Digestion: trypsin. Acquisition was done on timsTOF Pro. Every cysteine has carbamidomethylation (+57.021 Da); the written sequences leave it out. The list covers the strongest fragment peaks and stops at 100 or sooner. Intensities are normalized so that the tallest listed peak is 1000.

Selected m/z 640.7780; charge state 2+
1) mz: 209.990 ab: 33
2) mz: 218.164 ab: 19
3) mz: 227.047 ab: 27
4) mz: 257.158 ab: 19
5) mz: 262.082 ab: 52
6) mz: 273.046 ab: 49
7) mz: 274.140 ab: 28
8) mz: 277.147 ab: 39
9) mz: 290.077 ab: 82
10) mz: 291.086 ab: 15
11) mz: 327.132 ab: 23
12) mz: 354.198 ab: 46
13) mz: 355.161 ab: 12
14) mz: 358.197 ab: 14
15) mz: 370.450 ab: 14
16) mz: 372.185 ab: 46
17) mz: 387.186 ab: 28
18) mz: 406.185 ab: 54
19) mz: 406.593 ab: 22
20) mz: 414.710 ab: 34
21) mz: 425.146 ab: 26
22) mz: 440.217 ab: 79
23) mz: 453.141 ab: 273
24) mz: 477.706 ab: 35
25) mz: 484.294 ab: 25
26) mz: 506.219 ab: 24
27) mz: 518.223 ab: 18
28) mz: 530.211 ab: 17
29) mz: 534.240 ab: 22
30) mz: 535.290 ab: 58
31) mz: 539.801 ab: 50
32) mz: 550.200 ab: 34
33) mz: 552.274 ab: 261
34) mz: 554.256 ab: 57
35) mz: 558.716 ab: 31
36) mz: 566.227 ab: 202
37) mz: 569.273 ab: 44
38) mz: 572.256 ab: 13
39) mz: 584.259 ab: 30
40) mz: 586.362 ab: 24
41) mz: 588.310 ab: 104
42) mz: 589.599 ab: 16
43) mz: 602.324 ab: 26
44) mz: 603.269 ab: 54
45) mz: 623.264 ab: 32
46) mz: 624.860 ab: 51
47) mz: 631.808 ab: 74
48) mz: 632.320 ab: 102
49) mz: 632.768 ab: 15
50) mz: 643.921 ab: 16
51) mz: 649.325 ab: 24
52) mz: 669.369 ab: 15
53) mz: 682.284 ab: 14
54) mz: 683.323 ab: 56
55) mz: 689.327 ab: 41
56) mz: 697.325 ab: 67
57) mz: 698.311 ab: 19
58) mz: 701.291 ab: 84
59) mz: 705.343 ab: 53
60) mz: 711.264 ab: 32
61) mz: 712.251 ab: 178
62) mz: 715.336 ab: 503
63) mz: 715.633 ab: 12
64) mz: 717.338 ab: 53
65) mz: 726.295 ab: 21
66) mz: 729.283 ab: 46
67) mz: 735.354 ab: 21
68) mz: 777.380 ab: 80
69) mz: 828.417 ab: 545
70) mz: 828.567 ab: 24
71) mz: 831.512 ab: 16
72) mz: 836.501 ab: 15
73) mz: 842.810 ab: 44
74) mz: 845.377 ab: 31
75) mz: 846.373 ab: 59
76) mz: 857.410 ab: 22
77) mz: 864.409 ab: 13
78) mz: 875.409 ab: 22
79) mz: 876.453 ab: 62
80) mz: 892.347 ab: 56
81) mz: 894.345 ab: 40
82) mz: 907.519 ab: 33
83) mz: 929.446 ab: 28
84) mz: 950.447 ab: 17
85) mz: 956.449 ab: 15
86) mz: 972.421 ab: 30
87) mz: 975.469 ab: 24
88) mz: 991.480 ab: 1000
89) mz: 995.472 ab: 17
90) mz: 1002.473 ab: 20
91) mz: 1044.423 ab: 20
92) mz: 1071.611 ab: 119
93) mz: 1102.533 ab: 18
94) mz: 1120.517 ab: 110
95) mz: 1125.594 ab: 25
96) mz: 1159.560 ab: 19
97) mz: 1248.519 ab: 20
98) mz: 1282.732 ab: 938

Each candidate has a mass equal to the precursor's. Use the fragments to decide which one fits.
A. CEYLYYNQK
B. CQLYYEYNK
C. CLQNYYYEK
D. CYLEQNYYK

A

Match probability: 0.99
Peak identities: y2-H2O = 257.158; a2 = 262.082; b2 = 290.077; int(YY) = 327.132; y3-NH3 = 372.185; y6 2+ = 414.710; a3 = 425.146; int(YLY) = 440.217; b3 = 453.141; y4 = 552.274; int(LYYN) = 554.256; b4 = 566.227; y5-NH3 = 698.311; a5 = 701.291; b5-H2O = 711.264; y5 = 715.336; b5 = 729.283; y6 = 828.417; b6 = 892.347; y7 = 991.480; y8 = 1120.517